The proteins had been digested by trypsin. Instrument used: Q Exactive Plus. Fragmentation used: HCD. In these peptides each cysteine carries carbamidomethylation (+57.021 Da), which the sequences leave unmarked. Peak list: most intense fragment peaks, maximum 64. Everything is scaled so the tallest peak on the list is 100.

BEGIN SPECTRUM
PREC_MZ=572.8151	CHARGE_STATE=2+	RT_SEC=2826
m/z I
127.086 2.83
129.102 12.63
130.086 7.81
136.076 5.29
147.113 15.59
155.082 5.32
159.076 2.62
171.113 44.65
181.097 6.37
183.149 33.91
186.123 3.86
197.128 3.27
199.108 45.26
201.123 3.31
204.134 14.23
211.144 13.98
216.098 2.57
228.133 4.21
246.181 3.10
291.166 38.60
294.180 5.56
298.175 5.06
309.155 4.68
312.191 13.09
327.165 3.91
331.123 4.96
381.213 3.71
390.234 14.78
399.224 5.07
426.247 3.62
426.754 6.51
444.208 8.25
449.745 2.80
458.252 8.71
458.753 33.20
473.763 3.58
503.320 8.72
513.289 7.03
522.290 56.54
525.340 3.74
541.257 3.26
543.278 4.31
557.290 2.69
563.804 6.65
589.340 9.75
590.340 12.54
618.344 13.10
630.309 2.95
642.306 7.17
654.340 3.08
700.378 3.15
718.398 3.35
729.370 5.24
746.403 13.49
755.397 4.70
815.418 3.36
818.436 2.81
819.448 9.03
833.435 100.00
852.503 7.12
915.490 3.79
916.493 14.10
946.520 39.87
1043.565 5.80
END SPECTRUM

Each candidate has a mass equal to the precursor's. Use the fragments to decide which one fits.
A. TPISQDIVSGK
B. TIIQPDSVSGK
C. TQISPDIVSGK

Best fit: A

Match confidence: 0.99
Fragment ions:
  833.435 y8
  522.290 y10^2
  199.108 b2
  171.113 a2
  946.520 y9
  291.166 y3
  183.149 internal PI-CO
  147.113 y1
  390.234 y4
  204.134 y2
  211.144 internal PI
  746.403 y7
  618.344 y6
  312.191 b3
  129.102 y1-H2O
  503.320 y5
  444.208 internal ISQD
  130.086 y1-NH3
  642.306 b6
  513.289 y10-H2O^2
  563.804 parent-H2O^2
  181.097 b2-H2O
  1043.565 y10
  294.180 b3-H2O
  729.370 y7-NH3
  399.224 b4
  298.175 internal PIS
  331.123 internal SQD
  755.397 b7
  186.123 y2-H2O
  381.213 b4-H2O
  473.763 y9^2
  815.418 y8-H2O
  201.123 internal IS
  541.257 internal PISQD
  216.098 internal SQ